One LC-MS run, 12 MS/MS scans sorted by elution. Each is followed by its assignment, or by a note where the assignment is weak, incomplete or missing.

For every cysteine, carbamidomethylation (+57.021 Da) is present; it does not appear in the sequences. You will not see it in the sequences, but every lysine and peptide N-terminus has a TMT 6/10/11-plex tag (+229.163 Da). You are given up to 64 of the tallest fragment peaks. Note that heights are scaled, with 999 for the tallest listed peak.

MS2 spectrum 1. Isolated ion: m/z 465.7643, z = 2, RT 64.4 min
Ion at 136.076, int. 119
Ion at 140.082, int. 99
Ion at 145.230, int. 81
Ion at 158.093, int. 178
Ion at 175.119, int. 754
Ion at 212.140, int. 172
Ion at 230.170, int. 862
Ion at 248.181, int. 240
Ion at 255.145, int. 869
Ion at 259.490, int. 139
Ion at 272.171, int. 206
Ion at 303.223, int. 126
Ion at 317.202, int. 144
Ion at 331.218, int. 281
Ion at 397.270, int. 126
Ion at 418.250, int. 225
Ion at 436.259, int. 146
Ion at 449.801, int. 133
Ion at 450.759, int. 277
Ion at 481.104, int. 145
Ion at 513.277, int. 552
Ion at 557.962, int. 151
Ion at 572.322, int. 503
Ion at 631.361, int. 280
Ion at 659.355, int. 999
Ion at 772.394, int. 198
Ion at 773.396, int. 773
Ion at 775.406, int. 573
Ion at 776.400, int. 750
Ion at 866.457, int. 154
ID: TSPGSPR, probability 0.75
Matched peaks:
m/z 175.119: y1
m/z 272.171: y2
m/z 513.277: y5
m/z 331.218: b1
m/z 418.250: b2
m/z 572.322: b4
m/z 659.355: b5
m/z 158.093: y1-NH3
m/z 255.145: y2-NH3
m/z 303.223: a1
m/z 631.361: a5
m/z 230.170: whole tag

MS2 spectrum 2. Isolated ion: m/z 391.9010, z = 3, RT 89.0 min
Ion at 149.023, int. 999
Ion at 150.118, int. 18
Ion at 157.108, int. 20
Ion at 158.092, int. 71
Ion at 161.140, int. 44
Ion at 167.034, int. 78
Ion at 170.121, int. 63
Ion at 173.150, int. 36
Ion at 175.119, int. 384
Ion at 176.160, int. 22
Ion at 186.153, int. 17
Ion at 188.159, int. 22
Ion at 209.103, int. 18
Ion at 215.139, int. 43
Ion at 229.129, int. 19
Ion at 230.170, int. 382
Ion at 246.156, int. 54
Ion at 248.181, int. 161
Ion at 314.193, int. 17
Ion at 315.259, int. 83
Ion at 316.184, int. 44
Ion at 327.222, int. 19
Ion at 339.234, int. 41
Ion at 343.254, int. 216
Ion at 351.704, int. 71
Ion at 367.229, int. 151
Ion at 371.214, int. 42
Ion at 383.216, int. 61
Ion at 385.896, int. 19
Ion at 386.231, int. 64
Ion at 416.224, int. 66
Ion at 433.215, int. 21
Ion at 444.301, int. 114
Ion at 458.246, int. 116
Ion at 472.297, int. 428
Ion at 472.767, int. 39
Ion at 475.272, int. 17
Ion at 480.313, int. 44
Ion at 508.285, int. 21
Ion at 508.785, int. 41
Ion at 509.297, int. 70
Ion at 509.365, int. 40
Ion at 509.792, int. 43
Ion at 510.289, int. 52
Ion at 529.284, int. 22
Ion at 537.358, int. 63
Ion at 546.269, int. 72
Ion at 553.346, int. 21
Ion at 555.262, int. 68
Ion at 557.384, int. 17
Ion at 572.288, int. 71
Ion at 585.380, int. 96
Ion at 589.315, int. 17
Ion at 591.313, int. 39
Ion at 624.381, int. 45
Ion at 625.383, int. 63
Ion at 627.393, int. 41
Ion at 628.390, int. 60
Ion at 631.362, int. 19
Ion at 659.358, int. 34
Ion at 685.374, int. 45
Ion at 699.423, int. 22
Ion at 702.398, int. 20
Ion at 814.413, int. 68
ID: LELNSGRR, probability 0.85
From protein: ATP-binding cassette sub-family F member 2 (ABCF2, Q9UG63) | Taxon: Homo sapiens
Matched peaks:
m/z 175.119: y1
m/z 475.272: y4
m/z 589.315: y5
m/z 702.398: y6
m/z 351.704: y6^2+
m/z 416.224: y7^2+
m/z 343.254: b1
m/z 472.297: b2
m/z 585.380: b3
m/z 699.423: b4
m/z 157.108: y1-H2O
m/z 158.092: y1-NH3
m/z 314.193: y2-NH3
m/z 371.214: y3-NH3
m/z 458.246: y4-NH3
m/z 572.288: y5-NH3
m/z 685.374: y6-NH3
m/z 814.413: y7-NH3
m/z 315.259: a1
m/z 444.301: a2
m/z 557.384: a3
m/z 385.896: precursor-H2O^3+
m/z 230.170: whole tag

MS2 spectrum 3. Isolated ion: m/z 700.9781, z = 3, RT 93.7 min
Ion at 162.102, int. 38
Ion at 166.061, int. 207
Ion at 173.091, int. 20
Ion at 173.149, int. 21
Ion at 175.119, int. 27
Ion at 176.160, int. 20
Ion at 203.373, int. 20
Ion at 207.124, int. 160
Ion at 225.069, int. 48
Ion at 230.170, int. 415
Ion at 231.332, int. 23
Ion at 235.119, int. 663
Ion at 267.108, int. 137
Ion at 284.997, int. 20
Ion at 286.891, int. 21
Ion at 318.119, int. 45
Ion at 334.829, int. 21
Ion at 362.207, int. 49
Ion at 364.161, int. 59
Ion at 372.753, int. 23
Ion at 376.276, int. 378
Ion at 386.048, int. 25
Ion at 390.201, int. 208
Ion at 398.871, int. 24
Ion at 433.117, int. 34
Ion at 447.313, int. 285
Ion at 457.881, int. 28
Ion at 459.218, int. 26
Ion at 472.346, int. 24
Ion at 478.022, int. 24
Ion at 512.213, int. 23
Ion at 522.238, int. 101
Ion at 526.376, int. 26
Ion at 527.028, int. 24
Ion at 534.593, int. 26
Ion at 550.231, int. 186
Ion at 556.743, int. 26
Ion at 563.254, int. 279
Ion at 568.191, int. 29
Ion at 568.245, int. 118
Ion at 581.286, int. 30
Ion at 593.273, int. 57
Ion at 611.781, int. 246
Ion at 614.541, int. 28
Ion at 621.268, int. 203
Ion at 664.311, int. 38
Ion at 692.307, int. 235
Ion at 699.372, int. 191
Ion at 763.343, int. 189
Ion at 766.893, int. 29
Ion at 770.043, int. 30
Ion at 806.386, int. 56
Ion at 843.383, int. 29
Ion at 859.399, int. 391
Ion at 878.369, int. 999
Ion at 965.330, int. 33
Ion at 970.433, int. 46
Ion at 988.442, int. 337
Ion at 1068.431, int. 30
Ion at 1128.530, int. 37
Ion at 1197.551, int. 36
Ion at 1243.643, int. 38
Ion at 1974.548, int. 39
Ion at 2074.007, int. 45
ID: unassigned

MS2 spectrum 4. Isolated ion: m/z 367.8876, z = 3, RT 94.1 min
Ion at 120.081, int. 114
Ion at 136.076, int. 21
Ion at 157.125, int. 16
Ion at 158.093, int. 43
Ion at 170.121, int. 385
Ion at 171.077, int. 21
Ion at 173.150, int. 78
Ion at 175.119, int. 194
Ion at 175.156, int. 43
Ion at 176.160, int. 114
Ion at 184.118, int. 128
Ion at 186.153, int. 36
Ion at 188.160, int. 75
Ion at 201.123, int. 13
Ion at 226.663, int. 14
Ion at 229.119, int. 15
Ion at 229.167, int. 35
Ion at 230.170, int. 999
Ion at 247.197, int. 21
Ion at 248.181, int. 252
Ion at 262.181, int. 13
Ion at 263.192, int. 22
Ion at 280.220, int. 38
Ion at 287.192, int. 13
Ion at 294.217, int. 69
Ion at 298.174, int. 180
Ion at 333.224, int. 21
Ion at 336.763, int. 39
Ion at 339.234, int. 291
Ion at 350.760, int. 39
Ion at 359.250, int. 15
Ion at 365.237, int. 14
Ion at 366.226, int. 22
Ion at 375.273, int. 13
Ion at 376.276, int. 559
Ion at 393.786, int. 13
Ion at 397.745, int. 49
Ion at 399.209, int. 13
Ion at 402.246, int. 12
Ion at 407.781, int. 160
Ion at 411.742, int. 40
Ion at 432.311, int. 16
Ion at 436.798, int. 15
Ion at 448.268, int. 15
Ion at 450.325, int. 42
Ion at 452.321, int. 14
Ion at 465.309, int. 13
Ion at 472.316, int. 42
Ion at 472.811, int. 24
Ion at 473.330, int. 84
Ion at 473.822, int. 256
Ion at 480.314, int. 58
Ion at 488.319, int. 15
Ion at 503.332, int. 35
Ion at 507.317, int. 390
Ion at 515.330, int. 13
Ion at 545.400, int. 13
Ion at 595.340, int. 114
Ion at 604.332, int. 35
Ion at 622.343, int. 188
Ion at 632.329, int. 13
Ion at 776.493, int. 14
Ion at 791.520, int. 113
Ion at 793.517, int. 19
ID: unknown

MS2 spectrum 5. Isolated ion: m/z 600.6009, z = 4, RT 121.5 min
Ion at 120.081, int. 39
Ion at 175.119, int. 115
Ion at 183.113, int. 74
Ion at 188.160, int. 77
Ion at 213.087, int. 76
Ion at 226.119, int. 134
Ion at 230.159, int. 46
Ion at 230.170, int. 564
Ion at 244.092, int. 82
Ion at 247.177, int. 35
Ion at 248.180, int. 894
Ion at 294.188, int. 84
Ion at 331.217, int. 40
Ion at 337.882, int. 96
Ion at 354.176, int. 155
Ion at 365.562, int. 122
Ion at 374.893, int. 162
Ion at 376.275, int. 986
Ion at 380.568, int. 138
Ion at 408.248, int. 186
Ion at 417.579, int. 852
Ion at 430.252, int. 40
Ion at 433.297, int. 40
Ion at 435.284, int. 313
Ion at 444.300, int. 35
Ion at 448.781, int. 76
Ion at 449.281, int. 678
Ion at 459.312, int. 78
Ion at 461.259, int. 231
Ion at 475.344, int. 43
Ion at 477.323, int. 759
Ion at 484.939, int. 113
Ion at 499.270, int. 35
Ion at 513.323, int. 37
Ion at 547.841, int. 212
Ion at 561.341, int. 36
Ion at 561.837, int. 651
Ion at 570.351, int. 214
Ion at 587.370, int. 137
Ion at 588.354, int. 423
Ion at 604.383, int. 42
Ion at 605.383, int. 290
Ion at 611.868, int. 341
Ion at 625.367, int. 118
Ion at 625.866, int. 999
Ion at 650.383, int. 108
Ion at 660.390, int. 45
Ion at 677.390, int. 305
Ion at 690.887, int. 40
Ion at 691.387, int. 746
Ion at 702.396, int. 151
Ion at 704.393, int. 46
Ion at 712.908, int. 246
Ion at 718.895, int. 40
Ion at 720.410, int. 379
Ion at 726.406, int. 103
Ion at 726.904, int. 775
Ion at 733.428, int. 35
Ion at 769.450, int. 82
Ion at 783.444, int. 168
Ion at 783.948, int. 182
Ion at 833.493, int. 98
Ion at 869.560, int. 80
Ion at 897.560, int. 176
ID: not identified

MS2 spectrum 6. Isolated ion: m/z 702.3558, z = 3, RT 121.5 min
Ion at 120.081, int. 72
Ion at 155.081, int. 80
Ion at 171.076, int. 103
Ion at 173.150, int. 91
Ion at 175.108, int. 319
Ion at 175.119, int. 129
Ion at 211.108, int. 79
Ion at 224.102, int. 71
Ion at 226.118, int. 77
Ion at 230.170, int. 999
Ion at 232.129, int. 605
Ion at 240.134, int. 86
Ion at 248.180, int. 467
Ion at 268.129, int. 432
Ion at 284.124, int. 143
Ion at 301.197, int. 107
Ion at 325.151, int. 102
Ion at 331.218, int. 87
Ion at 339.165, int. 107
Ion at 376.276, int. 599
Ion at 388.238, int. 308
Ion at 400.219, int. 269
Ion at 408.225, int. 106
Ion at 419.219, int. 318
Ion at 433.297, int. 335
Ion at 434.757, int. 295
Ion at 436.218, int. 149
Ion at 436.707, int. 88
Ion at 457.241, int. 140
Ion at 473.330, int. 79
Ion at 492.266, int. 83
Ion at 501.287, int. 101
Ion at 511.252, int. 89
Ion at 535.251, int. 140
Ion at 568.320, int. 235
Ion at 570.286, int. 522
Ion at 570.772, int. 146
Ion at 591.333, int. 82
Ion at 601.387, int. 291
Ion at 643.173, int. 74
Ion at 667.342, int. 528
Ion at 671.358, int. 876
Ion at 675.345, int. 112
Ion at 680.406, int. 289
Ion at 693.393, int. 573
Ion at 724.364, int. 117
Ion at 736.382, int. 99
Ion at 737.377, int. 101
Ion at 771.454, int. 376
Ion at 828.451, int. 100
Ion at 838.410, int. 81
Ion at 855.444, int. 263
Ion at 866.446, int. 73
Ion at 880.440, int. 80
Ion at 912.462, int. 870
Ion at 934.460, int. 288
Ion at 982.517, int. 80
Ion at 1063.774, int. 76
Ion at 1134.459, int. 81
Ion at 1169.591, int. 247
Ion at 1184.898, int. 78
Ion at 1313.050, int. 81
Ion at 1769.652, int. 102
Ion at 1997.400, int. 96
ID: none found

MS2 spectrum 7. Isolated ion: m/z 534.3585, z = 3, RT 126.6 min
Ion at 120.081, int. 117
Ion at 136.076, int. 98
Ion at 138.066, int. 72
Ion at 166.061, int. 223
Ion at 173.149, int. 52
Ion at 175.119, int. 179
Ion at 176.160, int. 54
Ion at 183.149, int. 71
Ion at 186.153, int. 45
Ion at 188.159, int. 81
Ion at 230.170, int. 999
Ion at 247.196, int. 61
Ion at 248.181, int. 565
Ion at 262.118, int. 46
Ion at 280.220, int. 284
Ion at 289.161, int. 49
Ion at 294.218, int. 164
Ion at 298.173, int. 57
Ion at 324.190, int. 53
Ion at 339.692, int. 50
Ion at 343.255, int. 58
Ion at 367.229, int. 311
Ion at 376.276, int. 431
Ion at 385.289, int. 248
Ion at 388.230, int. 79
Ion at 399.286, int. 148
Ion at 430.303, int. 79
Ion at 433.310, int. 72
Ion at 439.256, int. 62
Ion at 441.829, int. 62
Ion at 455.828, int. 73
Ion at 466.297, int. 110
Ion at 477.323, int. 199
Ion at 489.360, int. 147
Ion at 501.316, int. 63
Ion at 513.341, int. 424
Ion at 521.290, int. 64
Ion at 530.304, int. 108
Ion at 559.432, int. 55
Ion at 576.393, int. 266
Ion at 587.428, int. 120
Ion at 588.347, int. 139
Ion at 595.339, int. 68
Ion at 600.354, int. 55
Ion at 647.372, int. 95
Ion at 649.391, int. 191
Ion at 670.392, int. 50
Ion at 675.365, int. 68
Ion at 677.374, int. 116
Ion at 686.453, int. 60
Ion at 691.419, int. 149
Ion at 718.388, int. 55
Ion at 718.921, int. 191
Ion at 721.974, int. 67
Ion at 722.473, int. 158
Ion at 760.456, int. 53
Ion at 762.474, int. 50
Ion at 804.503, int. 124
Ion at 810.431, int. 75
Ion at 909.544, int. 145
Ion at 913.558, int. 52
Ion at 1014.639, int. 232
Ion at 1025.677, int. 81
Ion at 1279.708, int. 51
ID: KPILDVTK, probability 0.90
Matched peaks:
m/z 376.276: y1
m/z 477.323: y2
m/z 576.393: y3
m/z 691.419: y4
m/z 804.503: y5
m/z 1014.639: y7
m/z 587.428: b1
m/z 294.218: b1^2+
m/z 399.286: b3^2+
m/z 455.828: b4^2+
m/z 1025.677: b5
m/z 513.341: b5^2+
m/z 559.432: a1
m/z 439.256: int. PILD
m/z 230.170: whole tag
Probably mixed in: HVETNLFNIQR, charge 3, m/z 533.96; its peaks: y1 175.119, b2 466.297, y4 530.304, b3 595.339, y5 677.374, b5 810.431

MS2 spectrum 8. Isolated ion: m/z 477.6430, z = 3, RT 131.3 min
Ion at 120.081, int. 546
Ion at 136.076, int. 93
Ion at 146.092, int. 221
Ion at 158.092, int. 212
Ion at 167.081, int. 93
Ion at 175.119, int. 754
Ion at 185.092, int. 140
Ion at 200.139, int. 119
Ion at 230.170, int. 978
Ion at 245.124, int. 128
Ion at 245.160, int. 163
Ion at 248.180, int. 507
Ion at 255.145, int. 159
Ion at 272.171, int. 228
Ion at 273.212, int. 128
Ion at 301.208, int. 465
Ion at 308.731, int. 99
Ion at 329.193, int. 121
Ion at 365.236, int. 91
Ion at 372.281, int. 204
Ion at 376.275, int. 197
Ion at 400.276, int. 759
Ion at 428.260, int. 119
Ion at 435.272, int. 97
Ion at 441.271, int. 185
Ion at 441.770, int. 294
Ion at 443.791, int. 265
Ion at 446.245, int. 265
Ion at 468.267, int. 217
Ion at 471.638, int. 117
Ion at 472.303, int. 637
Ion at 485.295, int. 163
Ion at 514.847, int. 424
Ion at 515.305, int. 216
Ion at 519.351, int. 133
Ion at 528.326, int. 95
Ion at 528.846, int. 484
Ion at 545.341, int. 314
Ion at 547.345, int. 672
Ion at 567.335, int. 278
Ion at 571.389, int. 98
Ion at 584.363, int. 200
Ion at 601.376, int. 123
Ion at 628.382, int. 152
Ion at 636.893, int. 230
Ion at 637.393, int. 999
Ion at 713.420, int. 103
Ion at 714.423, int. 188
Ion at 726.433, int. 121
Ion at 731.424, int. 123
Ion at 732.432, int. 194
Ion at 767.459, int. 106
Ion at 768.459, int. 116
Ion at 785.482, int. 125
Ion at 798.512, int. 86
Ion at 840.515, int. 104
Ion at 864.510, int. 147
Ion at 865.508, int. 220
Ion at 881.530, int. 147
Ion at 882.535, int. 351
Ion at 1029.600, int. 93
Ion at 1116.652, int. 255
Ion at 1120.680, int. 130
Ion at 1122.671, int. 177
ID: GKLEGLLSR, probability 0.35
Matched peaks:
m/z 175.119: y1
m/z 545.341: y5
m/z 443.791: b4^2+
m/z 472.303: b5^2+
m/z 528.846: b6^2+
m/z 158.092: y1-NH3
m/z 245.124: y2-NH3
m/z 471.638: precursor-H2O^3+
m/z 230.170: whole tag

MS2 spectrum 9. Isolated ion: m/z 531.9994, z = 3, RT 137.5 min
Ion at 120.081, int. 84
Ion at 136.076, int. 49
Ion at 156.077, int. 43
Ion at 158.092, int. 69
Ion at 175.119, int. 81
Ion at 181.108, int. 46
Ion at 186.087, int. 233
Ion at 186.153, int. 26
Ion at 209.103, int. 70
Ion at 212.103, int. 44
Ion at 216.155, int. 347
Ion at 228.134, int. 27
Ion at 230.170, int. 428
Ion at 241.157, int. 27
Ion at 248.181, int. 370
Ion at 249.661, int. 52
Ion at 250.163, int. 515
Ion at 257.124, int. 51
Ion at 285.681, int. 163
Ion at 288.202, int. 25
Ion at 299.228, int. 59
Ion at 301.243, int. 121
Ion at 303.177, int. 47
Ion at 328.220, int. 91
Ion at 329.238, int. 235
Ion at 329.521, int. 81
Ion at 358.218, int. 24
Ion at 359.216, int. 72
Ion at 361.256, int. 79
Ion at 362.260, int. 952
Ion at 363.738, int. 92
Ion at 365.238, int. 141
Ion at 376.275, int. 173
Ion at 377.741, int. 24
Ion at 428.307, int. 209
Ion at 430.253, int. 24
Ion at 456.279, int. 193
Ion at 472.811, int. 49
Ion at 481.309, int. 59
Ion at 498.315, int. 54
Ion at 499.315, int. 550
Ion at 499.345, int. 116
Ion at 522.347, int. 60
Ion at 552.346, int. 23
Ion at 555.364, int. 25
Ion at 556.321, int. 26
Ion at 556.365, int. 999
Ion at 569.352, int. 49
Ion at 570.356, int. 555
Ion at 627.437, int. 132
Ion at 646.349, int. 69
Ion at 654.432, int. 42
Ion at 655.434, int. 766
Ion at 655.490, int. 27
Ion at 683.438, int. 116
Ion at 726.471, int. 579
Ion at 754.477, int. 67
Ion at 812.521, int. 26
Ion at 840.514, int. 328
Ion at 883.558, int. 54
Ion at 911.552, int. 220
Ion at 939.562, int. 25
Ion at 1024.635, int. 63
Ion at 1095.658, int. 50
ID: none found

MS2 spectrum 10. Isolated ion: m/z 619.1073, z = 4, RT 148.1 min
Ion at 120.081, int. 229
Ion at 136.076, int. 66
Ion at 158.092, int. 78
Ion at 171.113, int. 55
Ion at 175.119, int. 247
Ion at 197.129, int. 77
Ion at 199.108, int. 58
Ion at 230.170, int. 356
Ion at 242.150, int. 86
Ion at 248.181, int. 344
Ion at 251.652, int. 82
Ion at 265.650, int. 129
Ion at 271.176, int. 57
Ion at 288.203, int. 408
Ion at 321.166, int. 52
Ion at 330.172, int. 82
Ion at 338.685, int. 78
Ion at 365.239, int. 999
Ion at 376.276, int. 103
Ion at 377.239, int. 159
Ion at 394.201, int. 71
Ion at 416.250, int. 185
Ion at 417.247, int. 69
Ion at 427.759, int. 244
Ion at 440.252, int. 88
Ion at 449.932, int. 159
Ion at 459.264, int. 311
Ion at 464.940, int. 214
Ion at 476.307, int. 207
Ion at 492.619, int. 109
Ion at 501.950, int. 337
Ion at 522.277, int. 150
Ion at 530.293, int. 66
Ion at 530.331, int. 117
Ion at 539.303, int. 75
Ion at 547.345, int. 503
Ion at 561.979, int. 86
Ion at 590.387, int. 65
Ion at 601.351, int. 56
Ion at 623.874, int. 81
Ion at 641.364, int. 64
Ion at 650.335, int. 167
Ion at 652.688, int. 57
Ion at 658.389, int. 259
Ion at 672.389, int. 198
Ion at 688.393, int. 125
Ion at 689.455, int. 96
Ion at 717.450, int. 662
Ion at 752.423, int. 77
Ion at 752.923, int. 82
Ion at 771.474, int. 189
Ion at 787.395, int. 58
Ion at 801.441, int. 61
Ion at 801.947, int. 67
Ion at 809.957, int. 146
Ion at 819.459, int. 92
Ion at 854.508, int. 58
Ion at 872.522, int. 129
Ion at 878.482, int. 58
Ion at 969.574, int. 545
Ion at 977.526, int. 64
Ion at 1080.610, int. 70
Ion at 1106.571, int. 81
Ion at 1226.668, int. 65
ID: no confident match

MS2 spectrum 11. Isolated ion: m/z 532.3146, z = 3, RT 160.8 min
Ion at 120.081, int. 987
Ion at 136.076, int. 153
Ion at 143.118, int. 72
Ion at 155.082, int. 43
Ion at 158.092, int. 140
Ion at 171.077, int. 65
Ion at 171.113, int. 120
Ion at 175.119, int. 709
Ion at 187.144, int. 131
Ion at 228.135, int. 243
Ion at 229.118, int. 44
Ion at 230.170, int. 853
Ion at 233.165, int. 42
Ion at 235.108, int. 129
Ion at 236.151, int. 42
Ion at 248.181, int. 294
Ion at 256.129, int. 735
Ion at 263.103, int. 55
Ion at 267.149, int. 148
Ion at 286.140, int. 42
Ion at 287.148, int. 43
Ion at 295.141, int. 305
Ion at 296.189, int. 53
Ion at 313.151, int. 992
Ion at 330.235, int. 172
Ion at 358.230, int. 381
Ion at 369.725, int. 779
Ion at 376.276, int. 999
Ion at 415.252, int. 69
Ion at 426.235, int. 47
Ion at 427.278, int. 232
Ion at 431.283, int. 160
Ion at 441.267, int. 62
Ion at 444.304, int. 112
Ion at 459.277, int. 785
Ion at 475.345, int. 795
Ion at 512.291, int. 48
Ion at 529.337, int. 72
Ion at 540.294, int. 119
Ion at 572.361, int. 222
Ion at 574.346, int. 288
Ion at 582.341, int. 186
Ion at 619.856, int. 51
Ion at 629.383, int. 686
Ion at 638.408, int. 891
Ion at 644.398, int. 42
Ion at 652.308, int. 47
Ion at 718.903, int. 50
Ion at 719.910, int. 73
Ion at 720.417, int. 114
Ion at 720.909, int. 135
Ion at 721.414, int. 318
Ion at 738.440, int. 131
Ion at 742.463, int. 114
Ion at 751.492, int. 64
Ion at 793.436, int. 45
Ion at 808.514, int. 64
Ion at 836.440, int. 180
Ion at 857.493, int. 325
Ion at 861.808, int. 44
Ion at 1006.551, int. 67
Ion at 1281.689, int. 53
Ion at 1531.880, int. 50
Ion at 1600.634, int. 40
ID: QTIGLDFFLRR, probability 0.99
From protein: Ras-related protein Rab-28 (RAB28, P51157) | Taxon: Homo sapiens
Matched peaks:
m/z 175.119: y1
m/z 444.304: y3
m/z 296.189: y4^2+
m/z 738.440: y5
m/z 369.725: y5^2+
m/z 512.291: y8^2+
m/z 358.230: b1
m/z 459.277: b2
m/z 572.361: b3
m/z 629.383: b4
m/z 742.463: b5
m/z 857.493: b6
m/z 158.092: y1-NH3
m/z 427.278: y3-NH3
m/z 574.346: y4-NH3
m/z 721.414: y5-NH3
m/z 836.440: y6-NH3
m/z 1006.551: y8-NH3
m/z 441.267: b2-H2O
m/z 330.235: a1
m/z 431.283: a2
m/z 143.118: int. IG-CO
m/z 171.113: int. IG
m/z 229.118: int. LD
m/z 235.108: int. DF-CO
m/z 263.103: int. DF
m/z 286.140: int. GLD
m/z 120.081: immonium F
m/z 230.170: whole tag

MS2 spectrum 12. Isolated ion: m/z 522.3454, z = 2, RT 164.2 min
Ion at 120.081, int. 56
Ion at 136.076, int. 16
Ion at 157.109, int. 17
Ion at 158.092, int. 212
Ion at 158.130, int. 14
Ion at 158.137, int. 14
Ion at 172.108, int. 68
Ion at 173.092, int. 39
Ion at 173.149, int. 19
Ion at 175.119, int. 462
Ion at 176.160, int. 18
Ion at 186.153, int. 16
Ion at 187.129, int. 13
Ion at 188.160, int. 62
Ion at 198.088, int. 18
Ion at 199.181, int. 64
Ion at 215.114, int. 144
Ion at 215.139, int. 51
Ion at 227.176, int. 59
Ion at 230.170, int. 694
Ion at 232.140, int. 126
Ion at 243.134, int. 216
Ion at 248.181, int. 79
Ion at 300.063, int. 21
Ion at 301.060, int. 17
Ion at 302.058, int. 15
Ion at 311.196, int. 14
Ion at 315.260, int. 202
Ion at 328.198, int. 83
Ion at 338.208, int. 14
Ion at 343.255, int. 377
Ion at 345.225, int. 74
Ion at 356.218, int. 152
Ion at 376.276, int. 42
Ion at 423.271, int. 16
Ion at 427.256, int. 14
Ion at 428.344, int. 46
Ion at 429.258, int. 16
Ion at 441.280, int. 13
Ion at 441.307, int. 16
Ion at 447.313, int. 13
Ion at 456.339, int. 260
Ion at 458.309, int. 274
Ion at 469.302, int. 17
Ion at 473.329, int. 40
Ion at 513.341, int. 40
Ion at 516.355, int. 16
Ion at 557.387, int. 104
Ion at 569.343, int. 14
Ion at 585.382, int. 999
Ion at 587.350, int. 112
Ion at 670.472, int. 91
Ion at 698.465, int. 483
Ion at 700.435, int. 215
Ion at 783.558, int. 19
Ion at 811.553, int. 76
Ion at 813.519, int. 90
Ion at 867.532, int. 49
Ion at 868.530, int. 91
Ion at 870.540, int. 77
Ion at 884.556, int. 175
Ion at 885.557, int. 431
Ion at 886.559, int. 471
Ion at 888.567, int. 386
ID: not identified

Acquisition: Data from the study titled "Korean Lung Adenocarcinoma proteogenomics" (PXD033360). The material is from Homo sapiens. Conditions of this sample: material: lung tissue; clinical group: never-smoker lung adenocarcinoma without EGFR or ALK alteration; extract: tryptic peptides, high-pH reversed-phase fraction, global proteome; fraction: 24. Protein cleavage by trypsin. The instrument was Q Exactive, and the fragmentation method was HCD.